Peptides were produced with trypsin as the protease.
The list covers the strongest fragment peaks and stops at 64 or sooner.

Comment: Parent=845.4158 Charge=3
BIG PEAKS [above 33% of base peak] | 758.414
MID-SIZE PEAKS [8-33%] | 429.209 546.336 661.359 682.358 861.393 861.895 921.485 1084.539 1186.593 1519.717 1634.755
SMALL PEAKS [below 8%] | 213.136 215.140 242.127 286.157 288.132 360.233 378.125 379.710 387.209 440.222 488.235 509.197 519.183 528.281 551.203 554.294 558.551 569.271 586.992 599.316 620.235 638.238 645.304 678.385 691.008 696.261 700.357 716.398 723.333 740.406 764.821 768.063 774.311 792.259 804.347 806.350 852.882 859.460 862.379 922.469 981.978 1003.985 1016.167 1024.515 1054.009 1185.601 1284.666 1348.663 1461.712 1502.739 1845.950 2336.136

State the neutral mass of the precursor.
It comes to 2533.226 Da, via (m/z − 1.00728) × 3.

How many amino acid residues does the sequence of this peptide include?
It has 23 residues.

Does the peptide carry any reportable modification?
No modification to report.

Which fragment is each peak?
215.140: a2
360.233: y3
379.710: y7^2+
429.209: b3
528.281: b4
546.336: y5
599.316: b5
661.359: y6
740.406: y7-H2O
758.414: y7
921.485: y8
1003.985: y19^2+
1084.539: y9
1185.601: y10
1186.593: b12
1348.663: y11

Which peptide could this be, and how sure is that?
- LEWVASISGGVSYTYYPDSVKGR	99%

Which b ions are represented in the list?
b3, b4, b5 and b12.

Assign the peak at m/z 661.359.
At m/z 661.359 the ion is y6, which denotes the last 6 residues (DSVKGR), charge 1+.